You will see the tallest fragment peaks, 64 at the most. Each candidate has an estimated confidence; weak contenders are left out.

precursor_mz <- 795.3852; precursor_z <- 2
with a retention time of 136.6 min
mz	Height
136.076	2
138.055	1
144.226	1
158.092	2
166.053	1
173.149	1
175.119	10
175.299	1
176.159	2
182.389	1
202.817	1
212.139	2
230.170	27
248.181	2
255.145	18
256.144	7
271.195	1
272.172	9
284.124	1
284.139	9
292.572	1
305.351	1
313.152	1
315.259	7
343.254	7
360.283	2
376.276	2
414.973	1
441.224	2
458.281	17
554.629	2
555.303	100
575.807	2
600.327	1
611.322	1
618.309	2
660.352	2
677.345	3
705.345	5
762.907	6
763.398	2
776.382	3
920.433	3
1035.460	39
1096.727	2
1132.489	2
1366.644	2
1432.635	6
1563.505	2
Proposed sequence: [TMT6plex]-LDC[Carbamidomethyl]SASGDPWPR
Conf.: 99%
Theoretical neutral mass: 1588.7507 Da; Backbone bonds with an ion: 9 of 11; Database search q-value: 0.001; Species: Homo sapiens; Observed mass: 1588.756 Da; Order taken from the database: S6-G7, P9-W10
Assignments: 158.092 y(1)-NH3; 175.119 y(1); 230.170 whole tag; 255.145 y(2)-NH3; 256.144 PW-CO internal; 272.172 y(2); 284.139 PW internal; 315.259 a(1); 343.254 b(1); 441.224 y(3)-NH3; 458.281 b(2); 555.303 y(4); 618.309 b(3); 677.345 a(4); 705.345 b(4); 776.382 b(5); 920.433 b(7); 1035.460 b(8); 1132.489 y(10)

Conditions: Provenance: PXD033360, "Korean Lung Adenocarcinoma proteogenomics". Derived from Homo sapiens. The sample: material: lung tissue; clinical group: never-smoker lung adenocarcinoma without EGFR or ALK alteration; extract: tryptic peptides, high-pH reversed-phase fraction, global proteome; fraction: 9. Proteins were proteolysed with trypsin. MS2 spectra: HCD, acquired on Q Exactive.